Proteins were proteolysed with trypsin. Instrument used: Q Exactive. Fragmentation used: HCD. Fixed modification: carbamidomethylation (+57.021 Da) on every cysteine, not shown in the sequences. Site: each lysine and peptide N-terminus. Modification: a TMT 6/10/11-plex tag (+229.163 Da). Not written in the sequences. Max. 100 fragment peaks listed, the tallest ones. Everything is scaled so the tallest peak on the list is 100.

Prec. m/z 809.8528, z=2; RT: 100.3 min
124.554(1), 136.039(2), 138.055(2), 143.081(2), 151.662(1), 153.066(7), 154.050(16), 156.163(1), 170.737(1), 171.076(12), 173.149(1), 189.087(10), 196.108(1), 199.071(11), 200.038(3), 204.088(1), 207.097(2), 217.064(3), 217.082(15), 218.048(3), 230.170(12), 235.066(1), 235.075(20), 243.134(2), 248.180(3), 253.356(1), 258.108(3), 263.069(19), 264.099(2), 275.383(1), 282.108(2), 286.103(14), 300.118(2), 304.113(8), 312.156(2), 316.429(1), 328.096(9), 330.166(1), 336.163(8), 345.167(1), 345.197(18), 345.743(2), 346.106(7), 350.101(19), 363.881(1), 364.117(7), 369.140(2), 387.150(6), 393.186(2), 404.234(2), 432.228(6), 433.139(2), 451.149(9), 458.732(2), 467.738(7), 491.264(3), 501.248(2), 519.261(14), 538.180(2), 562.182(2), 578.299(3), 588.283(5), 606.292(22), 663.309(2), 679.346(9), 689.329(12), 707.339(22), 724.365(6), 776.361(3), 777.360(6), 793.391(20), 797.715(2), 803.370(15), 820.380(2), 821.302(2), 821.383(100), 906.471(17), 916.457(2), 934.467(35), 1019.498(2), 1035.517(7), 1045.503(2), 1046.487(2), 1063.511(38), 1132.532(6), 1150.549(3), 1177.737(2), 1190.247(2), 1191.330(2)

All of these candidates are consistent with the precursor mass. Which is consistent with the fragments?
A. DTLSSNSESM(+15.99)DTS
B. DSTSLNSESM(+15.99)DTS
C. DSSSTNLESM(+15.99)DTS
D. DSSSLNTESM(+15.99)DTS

The peptide is DSSSTNLESM(+15.99)DTS (C). The counts of b and y ions that match are 5 for A, 6 for B, 10 for C and 8 for D.

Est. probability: 0.99
Identified fragments:
189.087	y2-H2O
199.071	int(ES-H2O)
207.097	y2
217.064	int(SM(+15.99)-H2O)
217.082	int(ES)
230.170	cleaved tag
235.075	int(SM(+15.99))
243.134	int(LE)
263.069	int(M(+15.99)D)
304.113	y3-H2O
312.156	int(LES-H2O)
330.166	int(LES)
345.197	b1
346.106	int(ESM(+15.99)-H2O)
350.101	int(SM(+15.99)D)
364.117	int(ESM(+15.99))
404.234	a2
432.228	b2
451.149	y4-H2O
491.264	a3
501.248	b3-H2O
519.261	b3
538.180	y5-H2O
578.299	a4
588.283	b4-H2O
606.292	b4
679.346	a5
689.329	b5-H2O
707.339	b5
793.391	a6
803.370	b6-H2O
821.383	b6
906.471	a7
916.457	b7-H2O
934.467	b7
1035.517	a8
1045.503	b8-H2O
1046.487	b8-NH3
1063.511	b8
1132.532	b9-H2O
1150.549	b9